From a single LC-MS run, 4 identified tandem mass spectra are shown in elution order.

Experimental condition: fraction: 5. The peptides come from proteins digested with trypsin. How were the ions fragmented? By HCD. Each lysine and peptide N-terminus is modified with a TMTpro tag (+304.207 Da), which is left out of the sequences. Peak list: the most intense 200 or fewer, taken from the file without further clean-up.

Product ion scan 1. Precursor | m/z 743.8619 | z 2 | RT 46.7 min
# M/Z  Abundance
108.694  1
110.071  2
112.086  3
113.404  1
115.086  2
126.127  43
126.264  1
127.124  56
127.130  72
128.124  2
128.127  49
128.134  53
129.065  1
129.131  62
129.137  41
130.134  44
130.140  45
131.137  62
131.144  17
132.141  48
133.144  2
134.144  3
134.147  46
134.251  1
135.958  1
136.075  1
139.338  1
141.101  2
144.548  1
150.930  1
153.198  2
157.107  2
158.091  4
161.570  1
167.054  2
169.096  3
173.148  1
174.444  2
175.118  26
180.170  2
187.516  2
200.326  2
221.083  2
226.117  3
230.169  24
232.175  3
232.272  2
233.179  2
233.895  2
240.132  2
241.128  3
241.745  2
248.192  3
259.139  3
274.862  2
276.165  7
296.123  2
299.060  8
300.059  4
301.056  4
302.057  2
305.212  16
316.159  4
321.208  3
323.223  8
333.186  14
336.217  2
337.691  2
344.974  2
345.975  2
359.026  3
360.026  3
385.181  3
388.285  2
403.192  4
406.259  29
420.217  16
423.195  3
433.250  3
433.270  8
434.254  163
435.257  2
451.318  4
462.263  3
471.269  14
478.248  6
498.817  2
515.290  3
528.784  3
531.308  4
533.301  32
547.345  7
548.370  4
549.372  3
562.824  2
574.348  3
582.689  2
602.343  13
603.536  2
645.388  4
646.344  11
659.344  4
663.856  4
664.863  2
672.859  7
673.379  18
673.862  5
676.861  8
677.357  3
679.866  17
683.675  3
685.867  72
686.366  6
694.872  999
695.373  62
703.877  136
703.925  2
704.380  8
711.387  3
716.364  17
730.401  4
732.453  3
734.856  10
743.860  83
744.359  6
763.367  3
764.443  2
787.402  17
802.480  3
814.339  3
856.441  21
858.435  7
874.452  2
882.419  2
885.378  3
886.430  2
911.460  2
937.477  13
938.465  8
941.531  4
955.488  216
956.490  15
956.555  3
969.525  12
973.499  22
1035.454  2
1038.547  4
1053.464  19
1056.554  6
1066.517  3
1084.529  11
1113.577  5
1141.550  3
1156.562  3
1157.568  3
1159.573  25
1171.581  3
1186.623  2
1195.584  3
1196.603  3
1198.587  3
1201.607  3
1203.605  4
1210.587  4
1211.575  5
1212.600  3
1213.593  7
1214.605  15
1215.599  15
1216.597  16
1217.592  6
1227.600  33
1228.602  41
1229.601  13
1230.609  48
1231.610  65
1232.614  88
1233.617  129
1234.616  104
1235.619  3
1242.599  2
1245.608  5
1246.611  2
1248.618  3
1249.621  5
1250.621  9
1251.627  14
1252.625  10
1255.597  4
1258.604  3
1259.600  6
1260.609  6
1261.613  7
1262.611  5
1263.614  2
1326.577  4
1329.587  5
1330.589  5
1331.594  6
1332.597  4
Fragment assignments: immonium R-NH3 112.086, reporter 126.127, reporter 127.124, reporter 127.130, reporter 128.124, reporter 128.127, reporter 128.134, AG internal 129.065, reporter 129.131, reporter 129.137, reporter 130.134, reporter 130.140, reporter 131.137, reporter 131.144, reporter 132.141, reporter 133.144, reporter 134.144, reporter 134.147, PA-CO internal 141.101, y1-H2O 157.107, y1-NH3 158.091, PA internal 169.096, y1 175.118, PAA internal 240.132, y2-NH3 259.139, y2 276.165, cleaved tag 305.212, y3-NH3 316.159, y3 333.186, y4-NH3 403.192, a1 406.259, y4 420.217, b1 434.254, b1 isotope 435.257, y11-H3PO4++ 478.248, y5-H2O 515.290, b2 531.308, y5 533.301, a3 574.348, b3 602.343, a4 645.388, y7-H3PO4 659.344, b4 673.379, parent-H3PO4++ 694.872, parent-H3PO4++ isotope 695.373, y8-H3PO4 716.364, b5 730.401, parent-H2O++ 734.856, parent++ 743.860, parent++ isotope 744.359, y9-H3PO4 787.402, y8 814.339, b7-H3PO4 856.441, y10-H3PO4 858.435, y9 885.378, y11-H3PO4 955.488, y11-H3PO4 isotope 956.490, b8-H3PO4 969.525, y11-H2O 1035.454, y11 1053.464, b9-H3PO4 1056.554, b10-H3PO4 1113.577
Top candidate: EPAAGGS[Phospho]LSGTR
Certainty: 0.95
Other possibilities: none in contention
Theoretical neutral mass: 1485.7149 Da
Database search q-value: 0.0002
Residues whose order the peaks leave open: G6-S7

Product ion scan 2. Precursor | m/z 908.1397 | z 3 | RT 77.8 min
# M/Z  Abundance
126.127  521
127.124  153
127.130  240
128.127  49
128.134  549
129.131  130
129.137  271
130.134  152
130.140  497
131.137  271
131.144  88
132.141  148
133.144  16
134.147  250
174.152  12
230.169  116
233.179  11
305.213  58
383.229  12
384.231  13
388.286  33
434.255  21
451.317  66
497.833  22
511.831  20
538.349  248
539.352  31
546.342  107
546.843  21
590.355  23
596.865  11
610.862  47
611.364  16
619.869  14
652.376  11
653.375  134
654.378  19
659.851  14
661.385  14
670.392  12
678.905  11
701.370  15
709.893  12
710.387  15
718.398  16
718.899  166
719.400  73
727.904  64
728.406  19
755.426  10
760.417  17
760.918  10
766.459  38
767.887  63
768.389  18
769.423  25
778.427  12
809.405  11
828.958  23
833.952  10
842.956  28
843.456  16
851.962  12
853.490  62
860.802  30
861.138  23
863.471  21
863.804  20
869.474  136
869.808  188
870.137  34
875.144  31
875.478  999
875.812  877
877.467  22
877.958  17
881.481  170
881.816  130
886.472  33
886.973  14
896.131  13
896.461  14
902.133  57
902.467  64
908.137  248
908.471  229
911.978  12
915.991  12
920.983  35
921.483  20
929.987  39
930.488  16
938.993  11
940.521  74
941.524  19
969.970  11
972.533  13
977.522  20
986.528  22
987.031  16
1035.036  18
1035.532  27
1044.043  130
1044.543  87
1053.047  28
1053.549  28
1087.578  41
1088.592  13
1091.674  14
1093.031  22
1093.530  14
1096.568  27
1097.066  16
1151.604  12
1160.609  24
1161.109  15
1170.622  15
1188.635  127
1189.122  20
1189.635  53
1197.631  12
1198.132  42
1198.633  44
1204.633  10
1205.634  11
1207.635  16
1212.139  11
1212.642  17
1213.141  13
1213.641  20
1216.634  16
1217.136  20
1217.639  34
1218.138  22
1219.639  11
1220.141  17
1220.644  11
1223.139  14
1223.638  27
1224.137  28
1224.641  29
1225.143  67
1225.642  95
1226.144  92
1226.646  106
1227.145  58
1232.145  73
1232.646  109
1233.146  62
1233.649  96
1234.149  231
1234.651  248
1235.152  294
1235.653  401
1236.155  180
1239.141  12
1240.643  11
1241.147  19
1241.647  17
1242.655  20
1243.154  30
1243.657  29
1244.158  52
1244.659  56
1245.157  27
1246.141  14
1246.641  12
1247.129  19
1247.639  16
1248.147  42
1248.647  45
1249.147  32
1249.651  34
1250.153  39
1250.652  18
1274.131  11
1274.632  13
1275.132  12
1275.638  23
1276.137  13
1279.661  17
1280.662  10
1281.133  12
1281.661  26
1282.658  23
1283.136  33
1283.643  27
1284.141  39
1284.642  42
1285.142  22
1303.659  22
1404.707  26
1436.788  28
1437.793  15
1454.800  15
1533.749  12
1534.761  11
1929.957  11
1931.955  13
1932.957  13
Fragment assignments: reporter 126.127, reporter 127.124, reporter 127.130, reporter 128.127, reporter 128.134, reporter 129.131, reporter 129.137, reporter 130.134, reporter 130.140, reporter 131.137, reporter 131.144, reporter 132.141, reporter 133.144, reporter 134.147, cleaved tag 305.213, b1 434.255, y1 451.317, b3++ 511.831, y2 538.349, y2 isotope 539.352, b4-H3PO4++ 546.342, b4-H3PO4++ isotope 546.843, b2 590.355, b5-H3PO4++ 610.862, b5-H3PO4++ isotope 611.364, y3 653.375, y3 isotope 654.378, b5++ 659.851, b6-H3PO4++ 661.385, b6-H2O++ 701.370, b7-H3PO4++ 718.899, b7-H3PO4++ isotope 719.400, y4 766.459, b7++ 767.887, b7++ isotope 768.389, b8-H3PO4++ 769.423, b8-H2O++ 809.405, b9-H3PO4++ 842.956, b9-H3PO4++ isotope 843.456, y5 853.490, parent-H3PO4+++ 875.478, parent-H3PO4+++ isotope 875.812, b10-H3PO4++ 886.472, b10-H3PO4++ isotope 886.973, parent-H2O+++ 902.133, parent-H2O+++ isotope 902.467, parent+++ 908.137, parent+++ isotope 908.471, b11-H3PO4++ 929.987, b11-H3PO4++ isotope 930.488, y6 940.521, y6 isotope 941.524, b11-H2O++ 969.970, b12-H3PO4++ 986.528, b12-H3PO4++ isotope 987.031, b13-H3PO4++ 1044.043, b13-H3PO4++ isotope 1044.543, b4-H3PO4 1091.674, b13++ 1093.031, b13++ isotope 1093.530, y8-H2O 1170.622, y8 1188.635, y8 isotope 1189.635, y9 1303.659, y10 1404.707, b7-H3PO4 1436.788, b7-H3PO4 isotope 1437.793, y11 1533.749, y11 isotope 1534.761
Top candidate: ERKS[Phospho]ETDTFSSIDSK
Certainty: 0.99
Other possibilities: none in contention
Theoretical neutral mass: 2721.4044 Da
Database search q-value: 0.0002
Residues whose order the peaks leave open: T8-F9

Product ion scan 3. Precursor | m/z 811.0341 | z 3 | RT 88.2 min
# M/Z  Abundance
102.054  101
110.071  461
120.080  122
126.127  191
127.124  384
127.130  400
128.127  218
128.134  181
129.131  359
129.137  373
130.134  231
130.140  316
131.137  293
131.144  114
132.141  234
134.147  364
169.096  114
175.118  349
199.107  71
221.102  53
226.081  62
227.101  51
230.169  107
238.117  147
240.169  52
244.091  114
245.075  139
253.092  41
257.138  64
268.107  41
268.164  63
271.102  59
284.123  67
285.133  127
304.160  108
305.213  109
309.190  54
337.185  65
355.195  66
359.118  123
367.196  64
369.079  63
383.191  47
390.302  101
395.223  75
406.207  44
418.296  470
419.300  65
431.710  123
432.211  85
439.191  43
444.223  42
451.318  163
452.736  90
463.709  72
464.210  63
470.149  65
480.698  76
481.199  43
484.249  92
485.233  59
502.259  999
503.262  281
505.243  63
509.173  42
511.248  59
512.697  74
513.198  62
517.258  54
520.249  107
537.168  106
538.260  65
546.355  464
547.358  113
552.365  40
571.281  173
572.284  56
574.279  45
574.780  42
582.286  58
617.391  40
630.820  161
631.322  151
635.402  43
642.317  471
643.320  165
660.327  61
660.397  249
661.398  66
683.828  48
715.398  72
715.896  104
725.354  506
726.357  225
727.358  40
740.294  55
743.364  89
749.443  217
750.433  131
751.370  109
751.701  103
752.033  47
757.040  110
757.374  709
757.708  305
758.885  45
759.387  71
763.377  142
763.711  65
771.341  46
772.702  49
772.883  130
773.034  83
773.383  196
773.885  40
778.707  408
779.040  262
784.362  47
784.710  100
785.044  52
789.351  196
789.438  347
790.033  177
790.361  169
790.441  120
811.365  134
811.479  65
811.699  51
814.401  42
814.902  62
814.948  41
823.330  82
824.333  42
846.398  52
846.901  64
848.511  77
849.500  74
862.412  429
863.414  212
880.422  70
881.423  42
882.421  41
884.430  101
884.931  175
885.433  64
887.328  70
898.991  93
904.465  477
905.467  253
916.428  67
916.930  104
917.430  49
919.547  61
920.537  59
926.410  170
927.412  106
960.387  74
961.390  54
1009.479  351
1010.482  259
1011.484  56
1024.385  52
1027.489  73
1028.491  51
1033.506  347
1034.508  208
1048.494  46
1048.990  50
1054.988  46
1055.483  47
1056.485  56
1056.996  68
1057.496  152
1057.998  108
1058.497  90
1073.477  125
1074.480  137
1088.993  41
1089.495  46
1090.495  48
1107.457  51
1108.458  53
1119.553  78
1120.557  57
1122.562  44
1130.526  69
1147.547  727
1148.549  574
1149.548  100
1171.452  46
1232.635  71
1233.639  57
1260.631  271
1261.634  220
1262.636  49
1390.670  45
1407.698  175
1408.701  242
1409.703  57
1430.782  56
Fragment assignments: immonium E 102.054, immonium H 110.071, immonium F 120.080, reporter 126.127, reporter 127.124, reporter 127.130, reporter 128.127, reporter 128.134, reporter 129.131, reporter 129.137, reporter 130.134, reporter 130.140, reporter 131.137, reporter 131.144, reporter 132.141, reporter 134.147, y1 175.118, PT internal 199.107, NE-H2O internal 226.081, NE internal 244.091, ED internal 245.075, FH-CO internal 257.138, FH internal 285.133, y2 304.160, cleaved tag 305.213, NED internal 359.118, a1 390.302, b1 418.296, b1 isotope 419.300, y8-H3PO4++ 463.709, y8-H3PO4++ isotope 464.210, y8-CH4SO++ 480.698, y8-CH4SO++ isotope 481.199, y4-H2O 484.249, y4-NH3 485.233, y4 502.259, y4 isotope 503.262, y8++ 512.697, y8++ isotope 513.198, b2 546.355, b2 isotope 547.358, y5-H3PO4 571.281, y5-H3PO4 isotope 572.284, y6-H3PO4 642.317, y6-H3PO4 isotope 643.320, b3 660.397, b3 isotope 661.398, y6 740.294, b10++ 772.883, b10++ isotope 773.383, b10++ 2nd isotope 773.885, y7-H3PO4 789.351, b4 789.438, y7-H3PO4 isotope 790.361, b4 isotope 790.441, y7-CH4SO 823.330, y7-CH4SO isotope 824.333, b11++ 846.398, b11++ isotope 846.901, y7 887.328, b5 904.465, b5 isotope 905.467, b13-H3PO4++ 916.428, b13-H3PO4++ isotope 916.930, b13-H3PO4++ 2nd isotope 917.430, y8-H3PO4 926.410, y8-H3PO4 isotope 927.412, y8-CH4SO 960.387, y8-CH4SO isotope 961.390, y8 1024.385, b6 1033.506, b6 isotope 1034.508, y9-H3PO4 1073.477, y9-H3PO4 isotope 1074.480, y9-CH4SO 1107.457, y9-CH4SO isotope 1108.458, a7 1119.553, a7 isotope 1120.557, b7-NH3 1130.526, b7 1147.547, b7 isotope 1148.549, b7 2nd isotope 1149.548, y9 1171.452, a8 1232.635, a8 isotope 1233.639, b8 1260.631, b8 isotope 1261.634, b8 2nd isotope 1262.636, b9-NH3 1390.670, b9 1407.698, b9 isotope 1408.701, b9 2nd isotope 1409.703
Top candidate: LQNEDENIFHM[Oxidation]AS[Phospho]PTER
Certainty: 0.99
Other possibilities: none in contention
Theoretical neutral mass: 2430.0847 Da
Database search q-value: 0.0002
Residues whose order the peaks leave open: A12-S13, P14-T15

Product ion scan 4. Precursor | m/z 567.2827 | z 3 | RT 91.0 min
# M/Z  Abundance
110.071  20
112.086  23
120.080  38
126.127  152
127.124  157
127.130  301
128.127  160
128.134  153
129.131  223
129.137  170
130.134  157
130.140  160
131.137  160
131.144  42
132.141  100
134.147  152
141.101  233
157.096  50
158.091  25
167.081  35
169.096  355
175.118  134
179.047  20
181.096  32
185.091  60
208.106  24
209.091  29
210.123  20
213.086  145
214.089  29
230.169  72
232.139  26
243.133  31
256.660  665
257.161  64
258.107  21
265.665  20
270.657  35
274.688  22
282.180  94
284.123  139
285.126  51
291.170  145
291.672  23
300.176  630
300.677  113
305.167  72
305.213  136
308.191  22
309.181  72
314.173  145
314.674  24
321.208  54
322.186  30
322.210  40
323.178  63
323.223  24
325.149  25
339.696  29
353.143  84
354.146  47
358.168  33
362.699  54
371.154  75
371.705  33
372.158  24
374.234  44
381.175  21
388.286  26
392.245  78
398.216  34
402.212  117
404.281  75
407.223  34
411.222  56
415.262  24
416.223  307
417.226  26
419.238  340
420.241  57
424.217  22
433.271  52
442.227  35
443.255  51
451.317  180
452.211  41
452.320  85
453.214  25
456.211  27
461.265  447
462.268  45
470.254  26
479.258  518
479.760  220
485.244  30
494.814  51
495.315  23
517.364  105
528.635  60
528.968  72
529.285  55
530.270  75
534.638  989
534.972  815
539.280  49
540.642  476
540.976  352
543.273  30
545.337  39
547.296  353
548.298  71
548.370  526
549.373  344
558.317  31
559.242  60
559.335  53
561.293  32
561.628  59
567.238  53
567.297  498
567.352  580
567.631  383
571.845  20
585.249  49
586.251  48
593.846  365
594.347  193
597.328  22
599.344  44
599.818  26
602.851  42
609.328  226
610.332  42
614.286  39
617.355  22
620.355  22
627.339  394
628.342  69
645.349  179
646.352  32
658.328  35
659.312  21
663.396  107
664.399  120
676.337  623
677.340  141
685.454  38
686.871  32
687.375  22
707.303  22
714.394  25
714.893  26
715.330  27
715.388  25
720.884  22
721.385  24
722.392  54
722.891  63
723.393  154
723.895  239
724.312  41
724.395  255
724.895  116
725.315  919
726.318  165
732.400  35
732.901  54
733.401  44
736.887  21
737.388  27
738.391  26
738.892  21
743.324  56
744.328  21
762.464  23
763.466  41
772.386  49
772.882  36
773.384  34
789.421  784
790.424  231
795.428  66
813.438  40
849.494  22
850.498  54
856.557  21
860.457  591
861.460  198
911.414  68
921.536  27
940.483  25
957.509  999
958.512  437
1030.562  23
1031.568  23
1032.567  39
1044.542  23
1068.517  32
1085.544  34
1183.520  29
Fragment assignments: immonium R-NH3 112.086, immonium F 120.080, reporter 126.127, reporter 127.124, reporter 127.130, reporter 128.127, reporter 128.134, reporter 129.131, reporter 129.137, reporter 130.134, reporter 130.140, reporter 131.137, reporter 131.144, reporter 132.141, reporter 134.147, PA-CO internal 141.101, PS-CO internal 157.096, y1-NH3 158.091, PS-H2O internal 167.081, PA internal 169.096, y1 175.118, PS internal 185.091, y3++ 210.123, LE internal 243.133, EQ internal 258.107, PAL internal 282.180, cleaved tag 305.213, y2 322.186, b1 392.245, y3-NH3 402.212, PALE internal 411.222, y3 419.238, y3 isotope 420.241, ALEQ internal 442.227, b2-H3PO4 461.265, b2-H3PO4 isotope 462.268, y8-H2O++ 470.254, y8++ 479.258, y8++ isotope 479.760, y4-H2O 529.285, y4-NH3 530.270, PALEQ internal 539.280, y4 547.296, y4 isotope 548.298, b3-H3PO4 558.317, b2 559.242, b4-H3PO4 645.349, b4-H3PO4 isotope 646.352, y5-H2O 658.328, y5-NH3 659.312, y5 676.337, y5 isotope 677.340, a4 715.330, b4-H2O 725.315, b4-H2O isotope 726.318, b4 743.324, b4 isotope 744.328, y6 789.421, y6 isotope 790.424, b6-H3PO4 813.438, y7 860.457, y7 isotope 861.460, b6 911.414, y8-NH3 940.483, y8 957.509, y8 isotope 958.512, y9 1044.542
Top candidate: SS[Phospho]PSPALEQPFR
Certainty: 0.98
Other possibilities: none in contention
Theoretical neutral mass: 1698.8303 Da
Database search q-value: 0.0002
Residues whose order the peaks leave open: none